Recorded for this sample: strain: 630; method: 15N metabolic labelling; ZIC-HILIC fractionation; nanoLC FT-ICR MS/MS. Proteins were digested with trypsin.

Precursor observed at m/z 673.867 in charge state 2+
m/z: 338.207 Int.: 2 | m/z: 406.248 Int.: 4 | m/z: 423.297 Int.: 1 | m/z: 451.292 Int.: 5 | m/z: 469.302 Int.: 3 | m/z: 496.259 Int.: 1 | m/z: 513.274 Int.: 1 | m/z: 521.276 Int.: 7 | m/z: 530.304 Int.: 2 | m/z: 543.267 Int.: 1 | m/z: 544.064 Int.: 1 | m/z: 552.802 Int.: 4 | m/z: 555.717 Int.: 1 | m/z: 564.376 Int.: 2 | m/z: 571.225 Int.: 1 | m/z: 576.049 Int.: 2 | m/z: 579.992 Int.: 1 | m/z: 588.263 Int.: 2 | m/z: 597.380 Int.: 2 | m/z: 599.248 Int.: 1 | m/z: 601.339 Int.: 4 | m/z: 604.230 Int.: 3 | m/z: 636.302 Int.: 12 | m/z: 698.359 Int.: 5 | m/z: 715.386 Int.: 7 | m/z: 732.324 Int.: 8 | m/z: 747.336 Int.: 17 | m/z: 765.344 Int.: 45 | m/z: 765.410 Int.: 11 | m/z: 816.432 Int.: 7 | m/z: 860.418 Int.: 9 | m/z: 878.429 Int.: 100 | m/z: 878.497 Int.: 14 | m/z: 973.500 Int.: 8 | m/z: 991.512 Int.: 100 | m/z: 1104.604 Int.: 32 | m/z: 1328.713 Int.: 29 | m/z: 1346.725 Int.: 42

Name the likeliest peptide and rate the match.
ELIILEDDMKK
Reliability: very high
Other candidates: nothing close

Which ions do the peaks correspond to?
| m/z | ion |
|---|---|
| 338.207 | b3-H2O |
| 406.248 | y3 |
| 451.292 | b4-H2O |
| 469.302 | b4 |
| 496.259 | y8^2 |
| 521.276 | y4 |
| 552.802 | y9^2 |
| 564.376 | b5-H2O |
| 636.302 | y5 |
| 747.336 | y6-H2O |
| 765.344 | y6 |
| 860.418 | y7-H2O |
| 878.429 | y7 |
| 973.500 | y8-H2O |
| 991.512 | y8 |
| 1104.604 | y9 |
| 1346.725 | prec |

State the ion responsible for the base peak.
m/z 991.512 is identified as y8, representing the last 8 residues (ILEDDMKK), charge 1+.

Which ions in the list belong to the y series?
y3, y4, y5, y6, y7, y8 and y9.